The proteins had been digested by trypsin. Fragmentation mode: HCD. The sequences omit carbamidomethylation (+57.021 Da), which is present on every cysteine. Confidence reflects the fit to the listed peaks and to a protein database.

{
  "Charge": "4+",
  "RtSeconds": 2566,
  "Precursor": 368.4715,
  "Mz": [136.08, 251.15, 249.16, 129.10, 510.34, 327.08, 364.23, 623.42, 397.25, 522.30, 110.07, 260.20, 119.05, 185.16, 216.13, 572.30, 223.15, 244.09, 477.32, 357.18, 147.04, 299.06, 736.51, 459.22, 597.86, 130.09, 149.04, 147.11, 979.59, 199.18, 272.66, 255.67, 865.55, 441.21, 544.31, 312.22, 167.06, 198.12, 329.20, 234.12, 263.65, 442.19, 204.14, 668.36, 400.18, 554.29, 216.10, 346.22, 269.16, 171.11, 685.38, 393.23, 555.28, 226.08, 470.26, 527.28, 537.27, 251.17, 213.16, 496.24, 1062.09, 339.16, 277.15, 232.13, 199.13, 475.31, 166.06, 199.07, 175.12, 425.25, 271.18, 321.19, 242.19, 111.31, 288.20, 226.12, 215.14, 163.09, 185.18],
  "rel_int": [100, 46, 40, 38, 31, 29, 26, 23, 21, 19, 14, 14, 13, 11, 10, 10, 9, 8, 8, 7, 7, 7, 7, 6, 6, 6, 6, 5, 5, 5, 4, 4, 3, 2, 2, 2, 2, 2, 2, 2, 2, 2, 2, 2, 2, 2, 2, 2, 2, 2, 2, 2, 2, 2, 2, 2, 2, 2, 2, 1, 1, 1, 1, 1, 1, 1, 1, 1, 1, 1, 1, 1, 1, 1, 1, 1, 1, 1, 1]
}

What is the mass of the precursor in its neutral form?
By the relation M = (m/z − 1.00728) × 4, M is 1469.857 Da.

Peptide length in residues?
Residues: 12.

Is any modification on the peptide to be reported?
No modification to report.

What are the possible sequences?
YISKNELLLHLK, 99%

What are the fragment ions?
136.08,imm(Y)
251.15,internal-LH
249.16,a2
129.10,y1-H2O
510.34,y4
364.23,internal-LLH
623.42,y5
397.25,y3
110.07,imm(H)
260.20,y2
216.13,internal-SK
223.15,internal-LH-CO
244.09,internal-NE
477.32,internal-LLLH
357.18,internal-NEL
736.51,y6
459.22,internal-SKNE
597.86,y10++
130.09,y1-NH3
147.11,y1
979.59,y8
255.67,y4++
865.55,y7
312.22,y5++
198.12,internal-SK-H2O
216.10,internal-NE-CO
226.08,internal-NE-H2O
470.26,internal-NELL
339.16,internal-NEL-H2O
277.15,b2
199.13,y3++
242.19,y2-H2O

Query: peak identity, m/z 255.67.
m/z 255.67: y4++, the last 4 residues (LHLK), charge 2+.

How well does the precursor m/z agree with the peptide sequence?
The calculated m/z is 368.4724, so the error is -2.5 ppm.

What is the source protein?
Ras association domain-containing protein 2 (RASSF2, P50749), residues 17 to 28.

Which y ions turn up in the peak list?
y1, y2, y3, y4, y5, y6, y7, y8 and y10.